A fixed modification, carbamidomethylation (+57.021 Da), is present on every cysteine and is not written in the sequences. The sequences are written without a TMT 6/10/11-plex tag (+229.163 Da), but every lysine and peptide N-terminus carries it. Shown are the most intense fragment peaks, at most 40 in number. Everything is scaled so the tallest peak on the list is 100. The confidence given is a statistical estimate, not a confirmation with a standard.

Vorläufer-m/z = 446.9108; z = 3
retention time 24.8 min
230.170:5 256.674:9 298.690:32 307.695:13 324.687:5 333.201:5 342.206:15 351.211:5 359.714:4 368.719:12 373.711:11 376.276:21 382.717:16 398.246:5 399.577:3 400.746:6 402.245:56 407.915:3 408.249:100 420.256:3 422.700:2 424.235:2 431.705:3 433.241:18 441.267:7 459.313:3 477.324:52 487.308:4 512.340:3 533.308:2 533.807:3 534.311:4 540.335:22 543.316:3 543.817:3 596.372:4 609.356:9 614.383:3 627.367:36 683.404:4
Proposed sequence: GAT[Phospho]VSHTK [near certain]
Modifications: phosphorylation on T3
Calculated monoisotopic mass: 1337.7110 Da
Error: -0.3 ppm
Explained intensity: 52%
Backbone bonds with an ion: 5 of 7
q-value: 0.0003
From protein: Serine-repeat antigen protein 6 (SERA6, Q9TY96)
Residues: 101-108
Precursor neutral mass: 1337.711 Da
Residues the ladder does not order: G1-T3
Identified fragments:
whole tag 230.170
y3-H2O²⁺ 298.690
y3²⁺ 307.695
y4-H2O²⁺ 342.206
y4²⁺ 351.211
y1 376.276
b6-H3PO4²⁺ 382.717
y5²⁺ 400.746
b6-H2O²⁺ 422.700
b6²⁺ 431.705
b7-H3PO4²⁺ 433.241
b3-H3PO4 441.267
y2-H2O 459.313
y2 477.324
b4-H3PO4 540.335
y3-H2O 596.372
y3 614.383
b5-H3PO4 627.367
y4-H2O 683.404

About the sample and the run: Material from Plasmodium falciparum 3D7 was analysed. Conditions of this sample: strain: 3D7 DiCre PP7-HA:loxP; material: schizonts (saponin-lysed parasite pellet); medium: RPMI 1640 with Albumax II in human erythrocytes; extract: SMOAC phosphopeptide enrichment, basic reversed-phase fractionation; tmt channels: vehicle (DMSO) vs rapamycin-induced PP7 disruption, 5 each; fraction: fraction 4. The sample was digested using trypsin. The measurements used Orbitrap Eclipse as the mass spectrometer and CID for fragmentation.